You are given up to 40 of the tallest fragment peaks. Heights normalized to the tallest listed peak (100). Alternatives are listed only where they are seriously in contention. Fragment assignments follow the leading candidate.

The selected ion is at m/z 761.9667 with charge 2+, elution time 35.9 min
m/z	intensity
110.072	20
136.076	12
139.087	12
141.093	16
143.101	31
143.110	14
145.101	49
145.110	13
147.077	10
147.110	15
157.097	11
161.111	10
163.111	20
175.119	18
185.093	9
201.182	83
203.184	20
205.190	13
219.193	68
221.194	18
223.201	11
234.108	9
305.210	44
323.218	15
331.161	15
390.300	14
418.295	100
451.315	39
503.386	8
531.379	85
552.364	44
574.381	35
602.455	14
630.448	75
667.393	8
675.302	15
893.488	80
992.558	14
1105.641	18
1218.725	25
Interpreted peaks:
- 305.210: intact tag
- 390.300: a1
- 418.295: b1
- 451.315: y1
- 503.386: a2
- 531.379: b2
- 552.364: y2
- 602.455: a3
- 630.448: b3
- 667.393: y3
- 893.488: y5
- 992.558: y6
- 1105.641: y7
Leading candidate: [+304.2054]-ILVPEDTK[+304.2054] [0.99]
Mods: an iTRAQ 8-plex tag on the N-terminus and an iTRAQ 8-plex tag on K8
Chemical formula: C55[13C]14H119N15[15N]2O20
Monoisotopic mass: 1521.9228 Da
Matched intensity: 48%
Bonds covered: 6 of 7
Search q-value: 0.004
Source protein: Dihydrolipoamide acetyltransferase component of pyruvate dehydrogenase complex (C7M84_025216, A0A3R7SYK3)
Position in protein: 99-106
Organism: Penaeus vannamei
Precursor neutral mass: 1521.919 Da

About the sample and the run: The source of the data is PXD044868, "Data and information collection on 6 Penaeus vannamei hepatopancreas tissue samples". Sample source (organism): Penaeus vannamei. Digestion: trypsin. Mass spectrometer used: Q Exactive HF.